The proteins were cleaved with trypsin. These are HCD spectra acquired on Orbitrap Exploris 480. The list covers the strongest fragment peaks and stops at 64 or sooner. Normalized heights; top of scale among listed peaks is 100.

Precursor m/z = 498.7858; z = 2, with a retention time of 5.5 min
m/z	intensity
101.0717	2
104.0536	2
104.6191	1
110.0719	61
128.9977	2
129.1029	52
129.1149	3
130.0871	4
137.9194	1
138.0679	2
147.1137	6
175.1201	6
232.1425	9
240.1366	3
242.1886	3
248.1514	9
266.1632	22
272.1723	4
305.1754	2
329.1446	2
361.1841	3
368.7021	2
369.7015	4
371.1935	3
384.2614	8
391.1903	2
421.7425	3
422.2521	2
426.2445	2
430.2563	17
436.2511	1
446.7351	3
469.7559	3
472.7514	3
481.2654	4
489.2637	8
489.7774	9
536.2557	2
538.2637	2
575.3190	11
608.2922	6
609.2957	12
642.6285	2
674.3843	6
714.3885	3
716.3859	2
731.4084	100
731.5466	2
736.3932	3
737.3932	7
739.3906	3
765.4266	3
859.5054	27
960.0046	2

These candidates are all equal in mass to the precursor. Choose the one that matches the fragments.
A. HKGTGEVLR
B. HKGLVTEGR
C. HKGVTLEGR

HKGVTLEGR, listed as C. A count of matched b and y ions gives 6 for A, 9 for B and 11 for C.

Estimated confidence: very strong, 99%
Labelled peaks:
  175.12 y1+
  232.14 y2+
  361.18 y3+
  575.32 y5+
  674.38 y6+
  731.41 y7+
  859.51 y8+
  430.26 y8++
  266.16 b2+
  422.25 b4+
  765.43 b7+
  714.39 y7-NH3+
  421.74 y8-NH3++
  248.15 b2-H2O+
  305.18 b3-H2O+
  489.78 precursor-H2O++
  110.07 Imm-H
  129.11 Imm-R